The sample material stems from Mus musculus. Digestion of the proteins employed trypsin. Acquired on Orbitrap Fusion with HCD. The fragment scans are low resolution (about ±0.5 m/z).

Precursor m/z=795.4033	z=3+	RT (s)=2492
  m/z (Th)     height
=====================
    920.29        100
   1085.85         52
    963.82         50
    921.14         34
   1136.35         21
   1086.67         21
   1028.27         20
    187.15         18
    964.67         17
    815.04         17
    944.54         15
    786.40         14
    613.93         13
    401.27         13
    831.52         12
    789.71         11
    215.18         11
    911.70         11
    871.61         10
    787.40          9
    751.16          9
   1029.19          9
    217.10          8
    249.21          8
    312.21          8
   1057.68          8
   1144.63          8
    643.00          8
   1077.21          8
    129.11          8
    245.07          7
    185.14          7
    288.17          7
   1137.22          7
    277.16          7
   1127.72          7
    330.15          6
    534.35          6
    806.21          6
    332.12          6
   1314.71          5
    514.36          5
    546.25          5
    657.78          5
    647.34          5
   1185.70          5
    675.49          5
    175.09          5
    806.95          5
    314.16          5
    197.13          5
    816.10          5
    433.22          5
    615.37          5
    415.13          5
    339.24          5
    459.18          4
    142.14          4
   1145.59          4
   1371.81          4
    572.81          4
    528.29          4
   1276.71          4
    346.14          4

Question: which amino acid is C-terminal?
Arginine [R].

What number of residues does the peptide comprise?
A total of 21 residues.

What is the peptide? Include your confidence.
LTDESPIQENLTEKGNTLPER
Confidence: 0.99
Next best: nothing close

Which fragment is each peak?
175.09 y1 | 187.15 a2 | 197.13 b2-H2O | 215.18 b2 | 312.21 b3-H2O | 330.15 b3 | 401.27 y3 | 459.18 b4 | 514.36 y4 | 528.29 b5-H2O | 546.25 b5 | 572.81 y10^2+ | 613.93 y16^3+ | 615.37 y5 | 643.00 y17^3+ | 751.16 y13^2+ | 786.40 y7 | 787.40 y7 13C | 789.71 parent-H2O^3+ | 815.04 y14^2+ | 871.61 y15^2+ | 920.29 y16^2+ | 963.82 y17^2+ | 1028.27 y18^2+ | 1085.85 y19^2+ | 1136.35 y20^2+ | 1144.63 y10 | 1145.59 y10 13C | 1371.81 y12

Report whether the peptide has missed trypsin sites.
The peptide has 1, after K14.

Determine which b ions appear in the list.
b2, b3, b4 and b5.